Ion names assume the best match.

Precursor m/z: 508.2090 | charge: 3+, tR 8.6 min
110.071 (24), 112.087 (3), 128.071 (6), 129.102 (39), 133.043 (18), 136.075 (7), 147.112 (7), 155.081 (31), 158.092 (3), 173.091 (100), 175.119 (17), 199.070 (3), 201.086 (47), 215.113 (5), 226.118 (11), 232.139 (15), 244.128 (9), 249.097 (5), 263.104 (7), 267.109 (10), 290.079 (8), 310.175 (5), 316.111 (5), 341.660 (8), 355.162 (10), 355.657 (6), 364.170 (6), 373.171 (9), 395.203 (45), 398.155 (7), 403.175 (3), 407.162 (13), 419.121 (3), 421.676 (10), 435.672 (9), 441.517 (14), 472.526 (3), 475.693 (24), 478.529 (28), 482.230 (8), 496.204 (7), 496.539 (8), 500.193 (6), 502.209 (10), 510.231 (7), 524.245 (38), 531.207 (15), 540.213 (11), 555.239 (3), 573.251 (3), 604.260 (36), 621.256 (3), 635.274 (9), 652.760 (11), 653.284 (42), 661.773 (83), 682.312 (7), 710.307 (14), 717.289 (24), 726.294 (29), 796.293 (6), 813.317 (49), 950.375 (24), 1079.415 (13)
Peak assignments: {"175.119": "y1", "232.139": "y2", "395.203": "y3", "524.245": "y4", "653.284": "y5", "813.317": "y6", "407.162": "y6 2+", "950.375": "y7", "475.693": "y7 2+", "1079.415": "y8", "540.213": "y8 2+", "604.260": "y9 2+", "403.175": "y9 3+", "661.773": "y10 2+", "441.517": "y10 3+", "726.294": "y11 2+", "201.086": "b2", "316.111": "b3", "573.251": "b5", "710.307": "b6", "355.657": "b6 2+", "435.672": "b7 2+", "500.193": "b8 2+", "158.092": "y1-NH3", "215.113": "y2-NH3", "635.274": "y5-H2O", "796.293": "y6-NH3", "398.155": "y6-H2O 2+", "531.207": "y8-H2O 2+", "717.289": "y11-H2O 2+", "555.239": "b5-H2O", "173.091": "a2", "682.312": "a6", "502.209": "precursor-H2O 3+", "244.128": "int(DK)", "249.097": "int(EH-H2O)", "267.109": "int(EH)", "290.079": "int(C(cam)E)", "355.162": "int(EDK-H2O)", "373.171": "int(EDK)", "419.121": "int(C(cam)EE)", "510.231": "int(DKEH)", "110.071": "Imm-H", "112.087": "Imm-R-NH3", "133.043": "Imm-C(cam)", "136.075": "Imm-Y"}
Proposed peptide: AEDKEHC(cam)EEYGR (confidence 90%)
Chemical formula: C61H91N19O25S
Monoisotopic mass: 1521.6154 Da
Error: -6.7 ppm
Backbone bonds with an ion: 11 of 11
Protein match: RNA-splicing ligase RtcB homolog (RTCB, Q9Y3I0)
Residues: 187-198
Neutral mass: 1521.605 Da

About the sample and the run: Organism(s): Homo sapiens. Experimental condition: strain: K562; treatment: none (nuclear proteome); extract: nuclear extract, FASP digest; method: label-free, SAX fractionation; fraction: SAX pH 8. Fragmentation = HCD.